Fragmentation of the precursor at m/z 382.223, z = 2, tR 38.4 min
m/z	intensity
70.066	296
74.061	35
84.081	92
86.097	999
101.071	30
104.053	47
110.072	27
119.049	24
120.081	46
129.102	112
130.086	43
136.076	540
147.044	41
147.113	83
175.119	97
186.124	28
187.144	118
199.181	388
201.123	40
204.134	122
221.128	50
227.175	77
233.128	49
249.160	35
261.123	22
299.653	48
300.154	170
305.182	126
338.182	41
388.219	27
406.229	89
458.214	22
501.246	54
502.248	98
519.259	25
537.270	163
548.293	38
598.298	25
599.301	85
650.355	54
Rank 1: LLMTTGK
ID confidence: firm, 99%
Competing matches: nothing close
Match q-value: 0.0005 | Source protein: Uncharacterized protein (PBR_1688, D8DVT0) | Residues: 55-61 | Taxon: Segatella baroniae | Precursor neutral mass: 762.431 Da | Residues whose order the peaks leave open: none
Fragment matches:
m/z 74.061: imm T
m/z 84.081: imm K-NH3
m/z 86.097: imm L/I
m/z 104.053: imm M
m/z 129.102: y1-H2O
m/z 130.086: y1-NH3
m/z 147.113: y1
m/z 186.124: y2-H2O
m/z 199.181: a2
m/z 204.134: y2
m/z 227.175: b2
m/z 305.182: y3
m/z 388.219: y4-H2O
m/z 406.229: y4
m/z 519.259: y5-H2O
m/z 537.270: y5
m/z 650.355: y6

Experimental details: Taxon: Segatella baroniae B14. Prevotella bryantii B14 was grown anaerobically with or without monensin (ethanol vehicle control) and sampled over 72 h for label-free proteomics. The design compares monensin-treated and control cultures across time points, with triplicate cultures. Recorded for this sample: strain: B14; material: cells; medium: M2-B. Proteolytic enzyme: trypsin. MS2 spectra: HCD, acquired on Q Exactive HF.